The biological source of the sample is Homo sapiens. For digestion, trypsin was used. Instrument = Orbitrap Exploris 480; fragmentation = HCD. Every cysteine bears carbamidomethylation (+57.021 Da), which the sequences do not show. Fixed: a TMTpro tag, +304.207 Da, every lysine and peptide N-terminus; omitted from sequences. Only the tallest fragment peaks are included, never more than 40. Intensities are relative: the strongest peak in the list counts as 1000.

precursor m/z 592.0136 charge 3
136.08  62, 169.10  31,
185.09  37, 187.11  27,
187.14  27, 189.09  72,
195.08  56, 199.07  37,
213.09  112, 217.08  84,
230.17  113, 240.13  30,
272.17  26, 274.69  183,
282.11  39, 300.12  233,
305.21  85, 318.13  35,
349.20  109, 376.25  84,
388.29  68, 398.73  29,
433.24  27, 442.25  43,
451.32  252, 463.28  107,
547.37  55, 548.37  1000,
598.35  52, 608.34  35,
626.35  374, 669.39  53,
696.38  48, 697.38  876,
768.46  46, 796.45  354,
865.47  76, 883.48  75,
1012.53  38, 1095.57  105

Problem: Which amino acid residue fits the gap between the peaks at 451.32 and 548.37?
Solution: Observed difference: 97.05. Matching residue: proline (P). Residue mass: 97.05.

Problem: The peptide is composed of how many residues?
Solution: It has 11 residues.

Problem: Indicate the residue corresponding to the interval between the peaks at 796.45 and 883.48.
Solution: The residue mass of serine (S) is 87.03, which matches the gap of 87.03.

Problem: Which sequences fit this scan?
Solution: ASYAVSETIPK
Est. probability: 0.99

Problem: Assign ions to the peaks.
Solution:
Y immonium	136.08
internal-VS-H2O	169.10
internal-VS	187.11
internal-SE-CO	189.09
internal-SE-H2O	199.07
internal-SE	217.08
y2^2	274.69
internal-SET-H2O	300.12
whole tag	305.21
internal-SET	318.13
b1	376.25
y1	451.32
b2	463.28
y2	548.37
a3	598.35
b3-H2O	608.34
b3	626.35
a4	669.39
b4	697.38
a5	768.46
b5	796.45
b6-H2O	865.47
b6	883.48
b7	1012.53
b8-H2O	1095.57

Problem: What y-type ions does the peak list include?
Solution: y1 and y2.

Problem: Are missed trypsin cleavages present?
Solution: The peptide contains none.

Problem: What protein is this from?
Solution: Xaa-Pro aminopeptidase 1 (XPNPEP1, Q9NQW7), residues 294 to 304.

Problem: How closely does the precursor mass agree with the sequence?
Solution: The computed m/z is 592.0129; the error is therefore +1.1 ppm.